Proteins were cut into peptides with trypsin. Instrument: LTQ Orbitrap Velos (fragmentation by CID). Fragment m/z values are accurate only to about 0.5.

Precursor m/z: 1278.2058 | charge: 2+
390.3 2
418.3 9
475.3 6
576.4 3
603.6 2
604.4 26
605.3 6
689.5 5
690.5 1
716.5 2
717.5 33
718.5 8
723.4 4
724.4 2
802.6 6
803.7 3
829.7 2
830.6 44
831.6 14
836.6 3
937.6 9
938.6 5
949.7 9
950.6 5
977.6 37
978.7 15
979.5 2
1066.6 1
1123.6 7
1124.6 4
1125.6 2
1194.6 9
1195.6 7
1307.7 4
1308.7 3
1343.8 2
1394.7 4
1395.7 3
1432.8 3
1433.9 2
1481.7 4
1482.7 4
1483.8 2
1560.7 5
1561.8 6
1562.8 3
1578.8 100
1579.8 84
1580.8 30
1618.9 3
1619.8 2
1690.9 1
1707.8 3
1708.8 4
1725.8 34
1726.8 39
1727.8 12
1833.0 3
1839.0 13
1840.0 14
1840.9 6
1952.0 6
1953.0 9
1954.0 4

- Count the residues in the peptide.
  It has 22 residues.

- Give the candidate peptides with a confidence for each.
    (+304.21)-LGELLFPSSLAGETLGSFSGLR - firm, 99%

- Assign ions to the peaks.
  a1 390.3 | b1 418.3 | b2 475.3 | a3 576.4 | b3 604.4 | b3 M+1 605.3 | a4 689.5 | b4 717.5 | b4 M+1 718.5 | y7 723.4 | y7 M+1 724.4 | a5 802.6 | b5 830.6 | b5 M+1 831.6 | y8 836.6 | y9 937.6 | y9 M+1 938.6 | a6 949.7 | b6 977.6 | b6 M+1 978.7 | y10 1066.6 | y11 1123.6 | y11 M+1 1124.6 | y12 1194.6 | y12 M+1 1195.6 | y13 1307.7 | y13 M+1 1308.7 | b10-18 1343.8 | y14 1394.7 | y14 M+1 1395.7 | b11 1432.8 | b11 M+1 1433.9 | y15 1481.7 | y15 M+1 1482.7 | y16-18 1560.7 | y16-17 1561.8 | y16-17 M+1 1562.8 | y16 1578.8 | y16 M+1 1579.8 | b13 1618.9 | b13 M+1 1619.8 | y17-18 1707.8 | y17-17 1708.8 | y17 1725.8 | y17 M+1 1726.8 | b15 1833.0 | y18 1839.0 | y18 M+1 1840.0 | y19 1952.0 | y19 M+1 1953.0

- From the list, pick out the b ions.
  b1, b2, b3, b4, b5, b6, b11, b13 and b15.

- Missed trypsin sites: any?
  Count: 0.

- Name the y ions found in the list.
  y7, y8, y9, y10, y11, y12, y13, y14, y15, y16, y17, y18 and y19.

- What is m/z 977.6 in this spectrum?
  What appears at m/z 977.6 is b6, namely the first 6 residues (LGELLF), charge 1+.